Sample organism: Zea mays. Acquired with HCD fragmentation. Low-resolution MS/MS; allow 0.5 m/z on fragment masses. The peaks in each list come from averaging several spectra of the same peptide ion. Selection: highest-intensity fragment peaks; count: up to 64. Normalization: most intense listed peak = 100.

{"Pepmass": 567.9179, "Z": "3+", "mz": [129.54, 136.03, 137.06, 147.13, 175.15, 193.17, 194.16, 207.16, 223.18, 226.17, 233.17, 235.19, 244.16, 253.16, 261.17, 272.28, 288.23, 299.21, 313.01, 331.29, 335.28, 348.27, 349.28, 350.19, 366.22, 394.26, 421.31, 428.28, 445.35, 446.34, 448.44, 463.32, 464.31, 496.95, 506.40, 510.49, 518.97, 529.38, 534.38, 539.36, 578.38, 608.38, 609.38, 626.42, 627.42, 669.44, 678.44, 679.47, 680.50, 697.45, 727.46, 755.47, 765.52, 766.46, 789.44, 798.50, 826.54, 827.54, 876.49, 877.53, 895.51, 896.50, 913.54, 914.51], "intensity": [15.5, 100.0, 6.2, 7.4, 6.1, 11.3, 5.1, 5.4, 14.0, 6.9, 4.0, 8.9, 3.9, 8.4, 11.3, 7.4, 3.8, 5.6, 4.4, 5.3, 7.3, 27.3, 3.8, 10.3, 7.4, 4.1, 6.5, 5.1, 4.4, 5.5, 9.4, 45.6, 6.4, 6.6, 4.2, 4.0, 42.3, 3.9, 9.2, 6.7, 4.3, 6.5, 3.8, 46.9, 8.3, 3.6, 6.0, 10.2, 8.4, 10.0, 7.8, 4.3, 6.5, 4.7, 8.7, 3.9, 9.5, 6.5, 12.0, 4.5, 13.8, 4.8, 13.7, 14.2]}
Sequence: APHDLYESYYN(deam)SNK [probable, 95%]
Molecular formula: C76H104N18O27
Monoisotopic mass: 1700.7318 Da
Bond coverage: 10 of 13
Fragment annotation: 136.03: imm(Y) | 147.13: y1 | 261.17: y2 | 288.23: b3-H2O | 331.29: y3-NH3 | 348.27: y3 | 421.31: b4 | 445.35: y4-H2O | 448.44: b8-H2O++ | 463.32: y4 | 464.31: y4 isotope | 534.38: b5 | 608.38: y5-H2O | 626.42: y5 | 627.42: y5 isotope | 679.47: b6-H2O | 697.45: b6 | 789.44: y6 | 826.54: b7 | 827.54: b7 isotope | 876.49: y7 | 877.53: y7 isotope | 895.51: b8-H2O | 896.50: b8-H2O isotope | 913.54: b8